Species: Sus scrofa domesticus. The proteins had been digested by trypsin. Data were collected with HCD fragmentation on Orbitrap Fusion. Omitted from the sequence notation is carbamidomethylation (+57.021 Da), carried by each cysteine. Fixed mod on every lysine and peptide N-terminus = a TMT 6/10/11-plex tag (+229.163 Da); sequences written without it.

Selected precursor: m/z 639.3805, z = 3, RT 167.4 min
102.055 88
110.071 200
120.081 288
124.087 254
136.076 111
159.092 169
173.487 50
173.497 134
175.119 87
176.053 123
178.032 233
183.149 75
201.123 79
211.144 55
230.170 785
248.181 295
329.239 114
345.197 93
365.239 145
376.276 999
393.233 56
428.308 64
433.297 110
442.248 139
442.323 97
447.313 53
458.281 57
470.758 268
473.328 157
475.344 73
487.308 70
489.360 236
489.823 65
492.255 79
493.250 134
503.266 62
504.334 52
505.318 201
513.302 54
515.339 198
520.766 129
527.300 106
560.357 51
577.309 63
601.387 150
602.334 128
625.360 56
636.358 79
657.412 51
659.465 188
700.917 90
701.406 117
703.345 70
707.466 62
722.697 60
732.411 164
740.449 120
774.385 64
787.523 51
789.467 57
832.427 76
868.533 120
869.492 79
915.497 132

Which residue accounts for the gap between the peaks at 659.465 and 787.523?
Difference 128.058, in line with glutamine (Q) (residue mass 128.059).

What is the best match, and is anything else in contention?
VVSPQEM[Oxidation]LQGLLK
Estimated probability: 99%
Close rivals: none

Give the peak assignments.
376.276,y1
489.360,y2
659.465,y4
787.523,y5
701.406,y10++
329.239,b1
428.308,b2
515.339,b3
740.449,b5
869.492,b6
102.055,imm E
230.170,tag ion

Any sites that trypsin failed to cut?
Missed sites: 0.

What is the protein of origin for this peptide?
Serine hydrolase like 2 (SERHL2, A0A4X1W3U6), residues 163 to 175; the same sequence is also encoded elsewhere (other genes: 4).

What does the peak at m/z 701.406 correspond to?
Identity of m/z 701.406: y10++ - the last 10 residues (PQEMLQGLLK), charge 2+.